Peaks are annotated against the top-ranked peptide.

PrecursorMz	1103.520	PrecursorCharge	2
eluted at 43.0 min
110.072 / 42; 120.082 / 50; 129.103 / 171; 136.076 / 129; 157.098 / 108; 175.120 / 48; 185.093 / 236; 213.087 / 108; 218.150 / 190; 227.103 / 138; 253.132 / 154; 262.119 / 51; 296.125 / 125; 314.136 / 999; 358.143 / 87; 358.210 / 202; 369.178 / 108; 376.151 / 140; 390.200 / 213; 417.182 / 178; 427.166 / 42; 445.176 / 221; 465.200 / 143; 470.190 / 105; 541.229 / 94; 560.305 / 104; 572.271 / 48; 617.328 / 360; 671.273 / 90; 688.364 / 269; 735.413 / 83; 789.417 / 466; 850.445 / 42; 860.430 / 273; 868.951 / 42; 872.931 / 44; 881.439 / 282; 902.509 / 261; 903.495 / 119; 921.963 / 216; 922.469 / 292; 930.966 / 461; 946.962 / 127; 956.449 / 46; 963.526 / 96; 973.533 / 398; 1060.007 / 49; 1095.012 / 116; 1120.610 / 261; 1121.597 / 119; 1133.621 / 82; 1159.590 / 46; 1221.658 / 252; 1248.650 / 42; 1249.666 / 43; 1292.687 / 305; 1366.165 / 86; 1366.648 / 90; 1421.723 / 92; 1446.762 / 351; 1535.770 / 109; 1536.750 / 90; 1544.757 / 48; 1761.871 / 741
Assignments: immonium F (120.082), y1-H2O (129.103), a2 (157.098), b2 (185.093), y2 (218.150), int(PE) (227.103), b3-H2O (296.125), b3 (314.136), int(PEM) (358.143), y4 (390.200), a4 (417.182), b4-H2O (427.166), b4 (445.176), int(PENE) (470.190), int(PENEA) (541.229), y6 (560.305), y7 (617.328), b6 (671.273), y8 (688.364), y9 (789.417), y18-NH3^2 (872.931), y18^2 (881.439), y19^2 (946.962), y11 (973.533), y21^2 (1060.007), p-NH3^2 (1095.012), y12 (1120.610), y13 (1221.658), y14 (1292.687), y15 (1421.723), y16 (1535.770), y18 (1761.871)
Best candidate: SPEMPENEATFAITAGGIGDAK (0.99)
Mods: none | Molecular formula: C94H148N24O35S | Theoretical neutral mass: 2205.0260 Da | Intensity explained: 63% | Cleavages seen: 16 of 21 | Source protein: Meiotic recombination protein DMC1/LIM15 homolog (DMC1, Q14565) | Location: 318-339

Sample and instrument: Species of origin: Homo sapiens. For these spectra the fragmentation method was HCD.